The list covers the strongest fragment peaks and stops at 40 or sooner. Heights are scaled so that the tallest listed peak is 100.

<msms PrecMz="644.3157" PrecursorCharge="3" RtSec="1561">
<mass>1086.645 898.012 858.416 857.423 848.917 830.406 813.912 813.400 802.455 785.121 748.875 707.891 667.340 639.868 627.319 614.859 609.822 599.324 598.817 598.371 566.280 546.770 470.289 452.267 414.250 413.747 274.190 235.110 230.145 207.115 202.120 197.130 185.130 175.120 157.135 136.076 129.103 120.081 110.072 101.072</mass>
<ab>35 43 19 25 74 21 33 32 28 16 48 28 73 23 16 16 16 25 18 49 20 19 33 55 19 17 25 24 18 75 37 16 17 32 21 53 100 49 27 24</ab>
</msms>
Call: SFAEYHAFLQYDAGRR - fairly confident
Modified residues: none; Elemental formula: C88H123N25O25; Calculated mass: 1929.9122 Da; Intensity explained: 45%; Bond coverage: 7 of 15; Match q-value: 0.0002; Observed mass: 1929.925 Da
Marked peaks: a2 at 207.115 | y14++ at 848.917 | y11++ at 667.340 | imm. Y at 136.076 | imm. F at 120.081 | y12++ at 748.875 | y1 at 175.120 | y13++ at 813.400 | imm. H at 110.072 | y10++ M+1 at 599.324 | imm. Q at 101.072 | b2 at 235.110 | y14+++ at 566.280 | y10++ at 598.817 | y4++ at 230.145

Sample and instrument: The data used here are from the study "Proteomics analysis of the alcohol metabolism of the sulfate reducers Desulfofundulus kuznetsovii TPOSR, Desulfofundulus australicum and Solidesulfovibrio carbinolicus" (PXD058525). Sample details: material: cells; genotype: wild type; treatment: electron donor: ethanol; dose: 20 mM; medium: sulfate basal medium with cobalt and vitamin B12; time: mid-exponential phase. Enzymatic digestion was performed using trypsin. The fragmentation method was HCD, and the measurements were made on Orbitrap Exploris 480.